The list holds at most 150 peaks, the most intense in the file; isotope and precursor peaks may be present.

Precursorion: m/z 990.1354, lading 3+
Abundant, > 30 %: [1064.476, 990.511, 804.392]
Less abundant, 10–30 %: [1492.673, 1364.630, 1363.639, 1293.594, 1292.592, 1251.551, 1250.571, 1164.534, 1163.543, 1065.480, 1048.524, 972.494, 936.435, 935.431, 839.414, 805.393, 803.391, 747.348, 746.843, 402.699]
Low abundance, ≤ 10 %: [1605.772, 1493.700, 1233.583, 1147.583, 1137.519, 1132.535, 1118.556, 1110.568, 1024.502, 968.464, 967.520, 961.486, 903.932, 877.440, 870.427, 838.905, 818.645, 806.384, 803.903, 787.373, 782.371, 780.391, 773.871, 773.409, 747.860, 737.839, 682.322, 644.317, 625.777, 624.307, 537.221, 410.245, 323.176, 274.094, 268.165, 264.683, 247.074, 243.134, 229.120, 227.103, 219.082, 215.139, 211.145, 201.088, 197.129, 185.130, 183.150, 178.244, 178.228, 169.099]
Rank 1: PAEAPNC(cam)PLPSQTLENSEAPM(ox)SQLQSR (less likely)
Precursor neutral mass: 2967.384 Da
Fragment matches:
m/z 169.099: b2
m/z 682.322: y12++
m/z 737.839: y13-H2O++
m/z 746.843: y13++
m/z 747.348: y13++ iso1
m/z 803.391: y14++
m/z 1363.639: b13
m/z 1492.673: y13
m/z 1605.772: b15

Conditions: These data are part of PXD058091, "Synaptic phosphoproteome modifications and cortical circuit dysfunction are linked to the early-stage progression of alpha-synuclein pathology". Species sampled: Mus musculus. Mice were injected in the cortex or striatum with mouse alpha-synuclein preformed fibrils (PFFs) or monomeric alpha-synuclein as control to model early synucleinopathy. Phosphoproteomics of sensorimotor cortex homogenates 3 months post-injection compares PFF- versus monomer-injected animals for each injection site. Protein cleavage by trypsin. Instrument used: Orbitrap Fusion Lumos. Fragmentation used: HCD.